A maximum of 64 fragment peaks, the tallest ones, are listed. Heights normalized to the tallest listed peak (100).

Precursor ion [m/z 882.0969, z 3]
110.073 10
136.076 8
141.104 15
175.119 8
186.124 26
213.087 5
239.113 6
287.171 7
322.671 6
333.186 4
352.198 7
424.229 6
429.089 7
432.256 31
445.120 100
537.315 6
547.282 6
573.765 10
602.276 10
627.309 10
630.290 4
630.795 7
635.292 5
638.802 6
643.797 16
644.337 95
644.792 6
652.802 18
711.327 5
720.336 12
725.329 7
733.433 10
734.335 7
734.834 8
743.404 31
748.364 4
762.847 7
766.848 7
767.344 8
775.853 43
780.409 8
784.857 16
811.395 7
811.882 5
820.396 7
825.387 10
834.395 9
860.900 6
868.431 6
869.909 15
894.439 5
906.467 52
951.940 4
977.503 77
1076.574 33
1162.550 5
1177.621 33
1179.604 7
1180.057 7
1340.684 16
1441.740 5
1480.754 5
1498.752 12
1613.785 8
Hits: {"[Carbamidomethyl]-KTHIQDNHDGTYTVAYVPDVTGR": "moderate", "K[Carbamidomethyl]THIQDNHDGTYTVAYVPDVTGR": "very weak"}
Protein: Filamin-A (FLNA, P21333)
Protein's organism: Homo sapiens
Observed mass: 2643.269 Da
Ion assignments for the first candidate: 175.119 = y1 +R, 333.186 = y3 +TG, 432.256 = y4 +V, 547.282 = y5 +D, 644.337 = y6 +P, 322.671 = y6²⁺, 743.404 = y7 +V, 906.467 = y8 +Y, 977.503 = y9 +A, 1076.574 = y10 +V, 1177.621 = y11 +T, 1340.684 = y12 +Y, 1441.740 = y13 +T, 1498.752 = y14 +G, 1613.785 = y15 +D, 820.396 = y22³⁺, 186.124 = b1 +[Carbamidomethyl]-K, 287.171 = b2 +T, 424.229 = b3 +H, 537.315 = b4 +I, 894.439 = b7 +QDN, 573.765 = b9²⁺ +HD, 602.276 = b10²⁺ +G, 652.802 = b11²⁺ +T, 734.335 = b12²⁺ +Y, 784.857 = b13²⁺ +T, 834.395 = b14²⁺ +V, 869.909 = b15²⁺ +A, 627.309 = y6-NH3, 1480.754 = y14-H2O, 643.797 = b11-H2O²⁺, 725.329 = b12-H2O²⁺, 775.853 = b13-H2O²⁺, 825.387 = b14-H2O²⁺, 860.900 = b15-H2O²⁺, 213.087 = int. PD, 239.113 = int. TH, 352.198 = int. THI, 110.073 = imm H, 136.076 = imm Y, 734.834 = b12²⁺ 13C

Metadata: The sample is from Homo sapiens. Proteins were cut into peptides with trypsin. Recorded with HCD fragmentation (instrument: LTQ).